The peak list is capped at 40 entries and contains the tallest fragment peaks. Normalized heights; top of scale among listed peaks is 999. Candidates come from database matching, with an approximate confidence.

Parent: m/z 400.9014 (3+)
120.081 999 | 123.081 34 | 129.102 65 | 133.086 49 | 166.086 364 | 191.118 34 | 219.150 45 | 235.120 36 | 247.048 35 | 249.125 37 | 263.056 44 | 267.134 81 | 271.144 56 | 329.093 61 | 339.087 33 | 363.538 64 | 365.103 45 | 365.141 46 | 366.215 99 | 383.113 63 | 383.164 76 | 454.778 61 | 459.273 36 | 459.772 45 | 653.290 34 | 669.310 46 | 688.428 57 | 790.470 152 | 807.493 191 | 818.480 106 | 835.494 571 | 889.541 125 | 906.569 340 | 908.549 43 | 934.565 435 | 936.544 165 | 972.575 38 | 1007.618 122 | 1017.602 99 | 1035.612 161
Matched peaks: 166.086 [y1 +F] | 267.134 [y2 +T] | 129.102 [b2 2+ +KK] | 688.428 [b6] | 835.494 [b7 +F] | 934.565 [b8 +V] | 1035.612 [b9 +T] | 249.125 [y2-H2O] | 459.273 [b8-NH3 2+] | 1017.602 [b9-H2O] | 906.569 [a8] | 1007.618 [a9] | 120.081 [imm. F]
Top hit: KKRGFAFVTF (99%)
Modified residues: none | Elemental formula: C59H89N15O12 | Theoretical neutral mass: 1199.6815 Da | Share of listed intensity explained: 65% | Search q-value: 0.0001

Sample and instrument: Organism of origin: Homo sapiens. The sample: material: primary tumor tissue (colon); clinical group: colorectal adenocarcinoma; extract: HLA class I peptides (W6/32 immunoprecipitation). The samples were not digested with a protease. Note that the instrument was Orbitrap Ascend.